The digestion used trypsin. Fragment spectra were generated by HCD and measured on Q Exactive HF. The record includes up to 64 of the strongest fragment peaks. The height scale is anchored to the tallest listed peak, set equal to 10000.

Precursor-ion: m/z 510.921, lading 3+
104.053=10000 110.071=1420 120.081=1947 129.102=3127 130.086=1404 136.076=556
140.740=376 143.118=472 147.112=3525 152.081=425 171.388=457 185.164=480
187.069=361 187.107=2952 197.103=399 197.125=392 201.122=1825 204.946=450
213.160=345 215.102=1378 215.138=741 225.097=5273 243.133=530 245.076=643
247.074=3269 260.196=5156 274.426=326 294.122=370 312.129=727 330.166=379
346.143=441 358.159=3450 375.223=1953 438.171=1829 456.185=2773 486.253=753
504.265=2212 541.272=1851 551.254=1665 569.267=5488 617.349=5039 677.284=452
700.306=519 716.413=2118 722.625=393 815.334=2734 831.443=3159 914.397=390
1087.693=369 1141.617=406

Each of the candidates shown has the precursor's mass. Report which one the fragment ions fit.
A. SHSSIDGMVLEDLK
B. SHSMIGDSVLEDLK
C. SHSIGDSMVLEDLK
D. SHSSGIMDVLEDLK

SHSSGIMDVLEDLK, labeled D. In terms of matched b and y ions, the counts are 10 for A, 10 for B, 10 for C and 14 for D.

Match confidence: 99%
Explained peaks:
104.053 imm. M
569.267 b6
225.097 b2
260.196 y2
617.349 y5
147.112 y1
358.159 int(LED)
247.074 int(MD)
831.443 y7
129.102 y1-H2O
187.107 int(DV-CO)
456.185 b5
815.334 b8
504.265 y4
716.413 y6
375.223 y3
541.272 a6
438.171 b5-H2O
551.254 b6-H2O
110.071 imm. H
130.086 y1-NH3
215.102 int(DV)
486.253 y4-H2O
215.138 int(LE-CO)
312.129 b3
245.076 int(ED)
243.133 int(LE)
700.306 b7
185.164 int(VL-CO)
346.143 int(MDV)
197.103 a2
914.397 b9
294.122 b3-H2O
213.160 int(VL)